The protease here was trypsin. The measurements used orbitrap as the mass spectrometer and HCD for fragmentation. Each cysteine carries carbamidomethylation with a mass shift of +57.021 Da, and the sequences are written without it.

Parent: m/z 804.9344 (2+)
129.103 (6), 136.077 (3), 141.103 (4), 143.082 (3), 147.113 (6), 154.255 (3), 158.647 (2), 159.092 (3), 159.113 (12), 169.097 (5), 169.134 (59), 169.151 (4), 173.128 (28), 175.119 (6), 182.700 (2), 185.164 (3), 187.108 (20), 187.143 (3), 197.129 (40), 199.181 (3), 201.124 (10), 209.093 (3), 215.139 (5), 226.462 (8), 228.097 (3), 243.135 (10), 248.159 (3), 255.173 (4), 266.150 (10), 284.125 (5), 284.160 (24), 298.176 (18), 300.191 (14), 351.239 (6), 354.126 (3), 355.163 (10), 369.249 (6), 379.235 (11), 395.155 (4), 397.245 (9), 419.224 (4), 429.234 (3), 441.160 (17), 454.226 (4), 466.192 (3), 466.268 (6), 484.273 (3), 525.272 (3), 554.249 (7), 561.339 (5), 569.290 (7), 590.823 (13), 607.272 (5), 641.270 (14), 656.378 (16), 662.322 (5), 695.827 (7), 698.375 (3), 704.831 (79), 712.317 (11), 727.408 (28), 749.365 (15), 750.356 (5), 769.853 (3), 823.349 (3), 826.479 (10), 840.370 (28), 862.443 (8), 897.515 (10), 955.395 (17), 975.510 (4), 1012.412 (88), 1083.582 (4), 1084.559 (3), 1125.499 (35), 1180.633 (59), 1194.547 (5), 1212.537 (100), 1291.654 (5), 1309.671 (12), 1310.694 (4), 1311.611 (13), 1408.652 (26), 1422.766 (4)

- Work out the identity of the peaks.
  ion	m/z
a2	159.113
b2-H2O	169.097
y1	175.119
b2	187.108
internal PAD	284.125
b3	300.191
internal PADA	355.163
b4	429.234
internal PADAV	454.226
y12^2+	590.823
y6	656.378
y7	727.408
y8	826.479
y9	897.515
y11	1083.582
y12	1180.633
y13-H2O	1291.654
y13	1309.671
y14	1422.766

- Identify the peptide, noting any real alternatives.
  SVIEPADAVAGPDVLR
Conf.: very high
Other contenders: nothing close